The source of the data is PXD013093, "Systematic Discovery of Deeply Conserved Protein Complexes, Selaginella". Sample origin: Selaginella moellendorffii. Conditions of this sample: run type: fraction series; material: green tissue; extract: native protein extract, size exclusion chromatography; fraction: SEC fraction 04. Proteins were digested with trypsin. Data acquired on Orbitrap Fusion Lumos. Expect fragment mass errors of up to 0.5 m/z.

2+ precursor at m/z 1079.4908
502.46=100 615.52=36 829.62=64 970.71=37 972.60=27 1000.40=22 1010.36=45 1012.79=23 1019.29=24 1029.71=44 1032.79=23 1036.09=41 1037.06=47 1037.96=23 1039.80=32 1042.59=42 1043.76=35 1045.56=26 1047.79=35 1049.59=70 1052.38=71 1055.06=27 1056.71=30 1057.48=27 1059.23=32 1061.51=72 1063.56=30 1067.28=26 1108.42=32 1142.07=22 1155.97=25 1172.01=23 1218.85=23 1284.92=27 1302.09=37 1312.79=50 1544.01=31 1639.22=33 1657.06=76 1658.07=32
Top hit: QEQEEDDIQDVDVIPEEK (0.90)
Mods: none
Calculated mass: 2156.9597 Da
Mass error: +3.4 ppm
Order not fixed by the main ion series: Q1-D7, I8-Q9, D10-V11, D12-V13, P15-K18
Peak annotations: y4 502.46; y5 615.52; y7 829.62; y9 1043.76; y11 1284.92; b14 1657.06; b14 13C 1658.07